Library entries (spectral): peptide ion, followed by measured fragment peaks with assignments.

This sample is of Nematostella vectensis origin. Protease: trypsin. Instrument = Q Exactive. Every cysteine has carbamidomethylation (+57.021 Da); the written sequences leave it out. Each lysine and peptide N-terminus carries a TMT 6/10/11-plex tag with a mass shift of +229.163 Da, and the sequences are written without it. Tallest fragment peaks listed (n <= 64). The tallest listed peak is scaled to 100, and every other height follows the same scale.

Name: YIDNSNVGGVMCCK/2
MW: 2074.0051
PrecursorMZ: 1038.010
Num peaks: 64
138.055 6
140.047 27
150.054 4
158.136 5
164.047 6
168.065 8
175.118 4
176.159 14
182.057 5
186.075 3
188.159 10
204.086 4
230.169 100 cleaved tag
248.180 5
266.078 6
284.089 4
289.094 3
307.104 10
325.114 7
343.253 5
351.198 3
355.193 9
365.237 18 a1
369.209 5
376.274 17 y1
393.232 42 b1
433.297 3
478.321 5 a2
506.316 13 b2
536.305 13 y2
592.863 3
621.342 43 b3
672.302 7
696.334 17 y3
735.385 10 b4
736.309 3
794.422 4 a5
822.419 7 b5
827.375 17 y4
832.332 6
908.465 5 a6
926.441 3 y5
936.458 16 b6
983.465 7 y6
1007.532 4 a7
1029.496 10 precursor-NH3++
1035.525 7 b7
1040.485 24 y7
1092.545 3 b8
1139.555 7 y8
1149.567 7 b9
1248.644 5 b10
1253.597 4 y9
1340.619 5 y10
1454.672 8 y11
1556.869 11
1569.694 4 y12
1570.695 8
1683.780 5
1900.858 4
1917.883 10
1918.880 26
1945.932 5
2058.981 23
Confidence: 0.99

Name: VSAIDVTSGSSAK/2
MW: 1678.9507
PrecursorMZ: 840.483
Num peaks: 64
100.103 3
110.071 4
138.054 6
140.047 36
150.054 4
158.136 5
164.046 4
168.065 8
169.097 3
175.118 4
176.159 21
182.057 3
186.075 3
188.159 10
204.086 4
230.169 100 cleaved tag
248.180 5
266.078 5
266.149 3
301.242 31 a1
307.104 10
325.115 4
329.237 42 b1
355.193 4
369.208 6
376.275 30 y1
388.274 3 a2
416.269 24 b2
447.311 12 y2
459.311 8 a3
469.296 3 b3-H2O
473.327 3
487.306 36 b3
534.343 12 y3
572.395 5 a4
600.390 19 b4
612.306 5
621.374 7 y4
678.396 13 y5
715.416 50 b5
765.427 15 y6
814.484 12 b6
818.968 5
822.972 3
825.976 5
866.475 19 y7
915.531 5 b7
965.544 19 y8
1002.563 3 b8
1080.570 13 y9
1146.618 3 b10
1193.654 4 y10
1194.660 10
1234.652 4
1265.694 7
1305.689 4
1351.723 7 y12
1352.724 27
1451.793 6
1504.814 3
1505.815 11
1522.829 23
1523.826 56
1662.944 17
Confidence: 0.99

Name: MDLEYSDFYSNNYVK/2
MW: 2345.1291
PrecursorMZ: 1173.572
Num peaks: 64
110.071 4
115.086 4
120.080 12 immonium F
133.043 5
136.075 15 immonium Y
138.054 15
140.047 25
158.136 5
164.046 4
168.065 7
175.118 7
176.159 10
182.057 5
186.075 7
188.159 10
204.086 12
227.102 4
229.165 4
230.169 100 cleaved tag
248.180 7
258.090 4
266.078 5
284.088 5
307.104 13
325.115 4
333.214 5 a1
343.252 4
351.197 4
355.194 4
361.209 10 b1
369.209 6
376.274 48 y1
455.314 9
473.327 7
475.343 14 y2
476.236 44 b2
489.357 5
589.319 9 b3
638.405 6 y3
685.371 5
690.366 5 a4
703.379 5
718.362 24 b4
752.445 4 y4
850.444 5
858.499 5
866.487 4 y5
881.420 6 b5
884.479 4
930.489 6
949.514 5
953.516 7 y6
1005.554 4
1083.482 19 b7
1116.574 5 y7
1166.940 4
1230.544 5 b8
1263.640 6 y8
1465.690 4 y10
1480.626 4 b10
1709.721 4
1812.939 4
2189.977 6
2329.122 11
Confidence: 0.99

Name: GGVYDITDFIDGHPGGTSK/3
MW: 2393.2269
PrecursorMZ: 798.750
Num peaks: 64
110.071 92 immonium H
120.081 22 immonium F
136.075 3 immonium Y
140.047 3
155.081 3 internal PG
159.091 4
167.092 15 internal GH-CO
175.118 7
176.159 5
178.061 3
195.087 9 internal GH
230.169 28 cleaved tag
235.118 3 internal HP
264.108 3
276.166 5
282.119 6
287.191 4 b1
310.113 2 internal DGH
375.311 3
376.274 15 y1
395.203 2
402.217 3
415.285 4 a3
416.233 2
443.280 10 b3
463.307 9 y2
530.276 3
564.353 3 y3
586.411 2
606.344 6 b4
618.321 5
621.374 8 y4
627.327 5
637.351 2
678.396 16 y5
721.369 35 b5
728.427 3
741.396 6
757.439 5 y6-H2O
775.448 100 y6
834.453 12 b6
894.496 4 y7-H2O
912.507 2 y7
917.490 4 b7-H2O
935.500 7 b7
968.629 5
969.528 3 y8
1032.515 4 b8-H2O
1050.527 29 b8
1083.534 2
1084.557 4 y9
1104.493 4
1110.535 2
1169.596 2 a9
1197.594 12 b9
1290.702 10
1310.664 3
1425.703 10 b11
1438.832 4
1482.727 12 b12
1591.789 6 a13
1596.953 69
1619.786 2 b13
2237.089 3
Confidence: 0.99